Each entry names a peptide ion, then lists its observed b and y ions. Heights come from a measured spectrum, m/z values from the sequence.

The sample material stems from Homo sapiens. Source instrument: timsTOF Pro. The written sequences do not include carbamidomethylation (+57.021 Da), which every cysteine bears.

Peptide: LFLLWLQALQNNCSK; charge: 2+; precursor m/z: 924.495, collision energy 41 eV
261.160=0.941 <b2>
374.244=0.632 <b3>
487.328=0.500 <b4>
508.218=0.838 <y4>
622.261=1.000 <y5>
673.407=0.397 <b5>
750.320=0.985 <y6>
786.491=0.706 <b6>
863.404=0.706 <y7>
914.550=0.721 <b7>
934.441=0.809 <y8>
985.587=0.779 <b8>
1062.500=0.691 <y9>
1175.584=0.603 <y10>
1361.663=0.427 <y11>
1474.747=0.706 <y12>

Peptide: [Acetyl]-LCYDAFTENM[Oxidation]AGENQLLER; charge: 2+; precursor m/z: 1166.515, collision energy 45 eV
304.162=0.428 <y2>
316.133=0.462 <b2>
417.246=0.857 <y3>
479.196=0.336 <b3>
530.330=0.084 <y4>
594.223=1.000 <b4>
658.388=0.462 <y5>
665.260=0.689 <b5>
772.431=0.471 <y6>
812.328=0.395 <b6>
901.474=0.092 <y7>
913.376=0.437 <b7>
958.495=0.361 <y8>
1029.532=0.235 <y9>
1176.568=0.336 <y10>
1290.611=0.403 <y11>
1303.497=0.084 <b10>
1374.534=0.092 <b11>
1419.653=0.092 <y12>
1431.556=0.202 <b12>
1520.701=0.252 <y13>
1667.769=0.219 <y14>

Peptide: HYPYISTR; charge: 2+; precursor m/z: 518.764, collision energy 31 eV
276.167=0.053 <y2>
301.130=0.179 <b2>
363.199=0.060 <y3>
476.283=0.126 <y4>
561.246=0.060 <b4>
639.346=0.156 <y5>
736.399=1.000 <y6>
761.362=0.069 <b6>
899.462=0.140 <y7>

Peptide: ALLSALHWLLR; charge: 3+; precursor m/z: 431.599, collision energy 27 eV
288.203=0.581 <y2>
353.716=0.458 <b7^2+>
362.716=1.000 <y5^2+>
385.245=0.156 <b4>
401.287=0.251 <y3>
419.258=0.145 <y6^2+>
454.777=0.408 <y7^2+>
498.293=0.419 <y8^2+>
503.298=0.464 <b9^2+>
554.835=0.531 <y9^2+>
569.366=0.307 <b6>
587.366=0.894 <y4>
724.425=0.067 <y5>
837.509=0.302 <y6>
908.547=0.520 <y7>
995.578=0.262 <y8>

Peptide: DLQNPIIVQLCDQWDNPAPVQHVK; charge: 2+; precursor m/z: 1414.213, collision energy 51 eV
511.299=0.446 <y4>
568.273=0.785 <b5>
681.357=0.431 <b6>
707.420=0.554 <y6>
794.441=0.831 <b7>
893.509=0.908 <b8>
989.553=0.738 <y9>
1021.568=1.000 <b9>
1409.709=0.815 <b12>
1418.718=0.154 <y12>

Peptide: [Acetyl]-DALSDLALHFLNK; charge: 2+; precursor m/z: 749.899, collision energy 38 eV
229.082=0.860 <b2>
261.156=0.970 <y2>
342.166=0.710 <b3>
374.240=0.640 <y3>
429.198=0.580 <b4>
521.308=1.000 <y4>
544.225=0.550 <b5>
657.309=0.980 <b6>
658.367=0.950 <y5>
728.346=0.800 <b7>
771.451=0.710 <y6>
841.430=0.480 <b8>
842.488=0.860 <y7>
955.572=0.740 <y8>
978.489=0.240 <b9>
1070.599=0.940 <y9>
1125.557=0.250 <b10>
1157.631=0.970 <y10>
1238.642=0.100 <b11>
1270.715=0.140 <y11>
1352.684=0.210 <b12>